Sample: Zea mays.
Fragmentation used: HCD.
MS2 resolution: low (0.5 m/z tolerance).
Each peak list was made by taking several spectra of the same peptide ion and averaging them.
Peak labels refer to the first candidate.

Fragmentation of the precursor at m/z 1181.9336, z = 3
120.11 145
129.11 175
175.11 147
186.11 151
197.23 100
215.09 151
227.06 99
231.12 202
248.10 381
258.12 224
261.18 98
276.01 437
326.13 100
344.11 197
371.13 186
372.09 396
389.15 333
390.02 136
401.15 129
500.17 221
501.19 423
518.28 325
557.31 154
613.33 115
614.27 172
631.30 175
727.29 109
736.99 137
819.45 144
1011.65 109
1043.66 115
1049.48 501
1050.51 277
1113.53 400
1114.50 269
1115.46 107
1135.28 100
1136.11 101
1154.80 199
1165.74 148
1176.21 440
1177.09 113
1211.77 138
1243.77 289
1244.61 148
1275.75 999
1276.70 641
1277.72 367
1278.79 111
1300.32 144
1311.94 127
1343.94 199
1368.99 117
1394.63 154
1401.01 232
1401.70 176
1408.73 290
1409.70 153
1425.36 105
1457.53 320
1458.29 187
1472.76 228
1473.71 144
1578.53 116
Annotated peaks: 175.11 y(1) | 1113.53 y(9) | 557.31 y(9)(2+) | 1472.76 y(12) | 736.99 y(12)(2+) | 1043.66 y(18)(2+) | 1165.74 y(20)(2+) | 1243.77 y(22)(2+) | 1300.32 y(23)(2+) | 1401.01 y(25)(2+) | 1457.53 y(26)(2+) | 1578.53 y(28)(2+) | 276.01 b(2) | 389.15 b(3) | 518.28 b(4) | 631.30 b(5) | 1394.63 b(25)(2+) | 401.15 y(3)-H2O | 258.12 b(2)-H2O | 371.13 b(3)-H2O | 500.17 b(4)-H2O | 501.19 b(4)-NH3 | 613.33 b(5)-H2O | 248.10 a(2) | 614.27 b(5)-NH3 or y(16)-H2O(3+) | 1343.94 y(24)(2+) or b(12) | 1176.21 p-H2O(3+) | 120.11 imm. F | 1114.50 y(9) isotope | 1473.71 y(12) isotope
Peptide call: QFIEILNSLGVEDVETVGKPFDPM(ox)LHEAIMR - fair, 75%; or QFIEILNSLGVEDVETVGKPFDPMLHEAIM(ox)R - speculative, 20%
Positional isomers that this scan does not fully resolve.